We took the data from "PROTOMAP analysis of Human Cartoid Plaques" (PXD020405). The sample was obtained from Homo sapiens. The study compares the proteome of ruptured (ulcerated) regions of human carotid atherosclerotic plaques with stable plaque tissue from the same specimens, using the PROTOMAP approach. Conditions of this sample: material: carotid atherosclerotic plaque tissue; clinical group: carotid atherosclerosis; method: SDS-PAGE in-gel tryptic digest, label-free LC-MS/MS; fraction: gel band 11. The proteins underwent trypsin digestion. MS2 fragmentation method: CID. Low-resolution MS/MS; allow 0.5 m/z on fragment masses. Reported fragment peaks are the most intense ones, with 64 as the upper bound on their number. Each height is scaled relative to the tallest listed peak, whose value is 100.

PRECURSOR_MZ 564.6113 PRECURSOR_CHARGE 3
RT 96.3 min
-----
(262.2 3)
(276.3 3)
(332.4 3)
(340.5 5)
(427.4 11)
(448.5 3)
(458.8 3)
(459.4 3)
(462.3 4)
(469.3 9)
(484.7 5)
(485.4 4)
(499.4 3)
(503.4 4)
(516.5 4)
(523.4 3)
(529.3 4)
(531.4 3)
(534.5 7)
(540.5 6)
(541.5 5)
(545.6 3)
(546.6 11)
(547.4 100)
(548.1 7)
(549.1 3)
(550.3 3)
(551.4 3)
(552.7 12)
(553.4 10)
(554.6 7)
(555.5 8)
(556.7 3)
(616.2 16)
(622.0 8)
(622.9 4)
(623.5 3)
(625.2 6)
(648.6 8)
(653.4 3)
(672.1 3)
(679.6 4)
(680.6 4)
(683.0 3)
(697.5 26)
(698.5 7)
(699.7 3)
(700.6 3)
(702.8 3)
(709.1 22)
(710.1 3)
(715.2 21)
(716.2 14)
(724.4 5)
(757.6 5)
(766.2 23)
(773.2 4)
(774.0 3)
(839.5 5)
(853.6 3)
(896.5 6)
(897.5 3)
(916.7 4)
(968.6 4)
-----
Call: no peptide assigned
Observed mass: 1690.812 Da